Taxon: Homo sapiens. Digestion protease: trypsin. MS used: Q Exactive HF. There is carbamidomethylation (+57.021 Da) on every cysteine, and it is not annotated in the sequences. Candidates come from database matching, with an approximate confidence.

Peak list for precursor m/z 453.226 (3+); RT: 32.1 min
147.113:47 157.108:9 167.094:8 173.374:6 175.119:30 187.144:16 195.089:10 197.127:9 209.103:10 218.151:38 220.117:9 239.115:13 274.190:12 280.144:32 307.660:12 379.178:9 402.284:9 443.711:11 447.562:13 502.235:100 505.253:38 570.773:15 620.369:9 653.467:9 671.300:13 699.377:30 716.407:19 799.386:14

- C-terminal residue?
  K, lysine.

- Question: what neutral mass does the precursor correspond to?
  Subtract 1.00728 from the m/z and multiply the result by 3: 1356.656 Da.

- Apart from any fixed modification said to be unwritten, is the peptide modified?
  Modifications to report: none.

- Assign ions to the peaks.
  y1+: 147.11
y2+: 218.15
y7+: 799.39
b2++: 157.11
b4++: 280.14
b8++: 502.24
b9++: 570.77
b5-NH3+: 671.30
internal HA: 209.10

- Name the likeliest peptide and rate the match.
  * RRMDEISDHAK [very high]

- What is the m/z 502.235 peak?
  The ion at m/z 502.235 is b8++, corresponding to the first 8 residues (RRMDEISD), charge 2+.

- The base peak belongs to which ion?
  mz=502.235; ion=b8++; description=the first 8 residues (RRMDEISD), charge 2+

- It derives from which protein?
  Eukaryotic translation initiation factor 5 (EIF5, P55010), residues 214 to 224.

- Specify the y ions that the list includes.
  y1, y2 and y7.